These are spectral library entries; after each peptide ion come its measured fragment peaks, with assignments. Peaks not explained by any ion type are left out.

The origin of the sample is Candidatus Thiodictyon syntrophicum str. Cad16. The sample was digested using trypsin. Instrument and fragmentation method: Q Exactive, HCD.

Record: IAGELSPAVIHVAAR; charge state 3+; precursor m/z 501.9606
129.066	4% = int AG
141.102	4% = int PA-CO
157.133	49% = a2
159.076	3% = int GE-CO
169.097	18% = int PA
173.128	4% = int LS-CO
175.119	7% = y1
185.128	30% = b2
187.071	23% = int GE
201.123	9% = int LS
242.149	5% = b3
243.133	4% = int EL
256.129	5% = int SPA
258.108	21% = int AGE
268.165	8% = int PAV
277.163	8% = y5++
300.155	15% = int GEL
317.192	7% = y3
333.704	4% = y6++
355.197	4% = int SPAV
371.192	4% = b4
383.240	8% = y7++
416.261	25% = y4
467.285	41% = y9++
510.801	17% = y10++
553.321	31% = y5
567.345	4% = y11++
666.404	47% = y6
765.471	16% = y7
836.509	9% = y8
933.561	100% = y9
1020.594	40% = y10
P(correct): 99%

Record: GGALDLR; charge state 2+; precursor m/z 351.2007
157.133	3% = int AL-CO
158.092	58% = a3
175.119	66% = y1
185.128	2% = int AL
186.087	27% = b3
201.123	11% = int LD-CO
229.119	2% = int LD
258.661	2% = y4++
288.202	12% = y2
299.171	14% = b4
300.155	14% = int ALD
385.215	2% = y3-H2O
386.204	2% = y3-NH3
403.229	100% = y3
499.286	2% = y4-NH3
516.314	83% = y4
587.350	17% = y5
P(correct): 99%

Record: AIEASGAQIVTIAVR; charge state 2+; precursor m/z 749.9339
157.133	81% = a2
159.076	7% = int AS
175.119	40% = y1
185.128	66% = b2
187.144	7% = int TI-CO
201.087	14% = int EA
215.139	9% = int TI
314.171	43% = b3
345.224	59% = y3
458.306	17% = y4
559.357	52% = y5
658.424	84% = y6
771.509	82% = y7
882.534	15% = y8-NH3
899.568	77% = y8
970.600	39% = y9
1027.620	59% = y10
1114.657	100% = y11
1185.698	85% = y12
1314.740	34% = y13
P(correct): 99%

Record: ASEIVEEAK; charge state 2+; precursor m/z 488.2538
129.103	16% = y1-H2O
130.087	5% = y1-NH3
131.082	30% = a2
141.066	26% = b2-H2O
147.113	15% = y1
159.077	23% = b2
189.087	7% = int SE-CO
199.072	17% = int SE-H2O
200.140	5% = y2-H2O
201.123	4% = y2-NH3
215.140	18% = int EI-CO
217.083	15% = int SE
218.150	36% = y2
225.125	3% = int EI-H2O
229.119	8% = int VE
243.135	17% = int EI
259.093	4% = int EE
270.109	56% = b3-H2O
288.120	18% = b3
329.182	21% = y3-H2O
330.167	6% = y3-NH3
347.193	26% = y3
458.226	18% = y4-H2O
471.247	4% = int EIVE
476.236	61% = y4
575.305	100% = y5
688.390	73% = y6
799.417	6% = y7-H2O
817.433	50% = y7
904.464	19% = y8
P(correct): 99%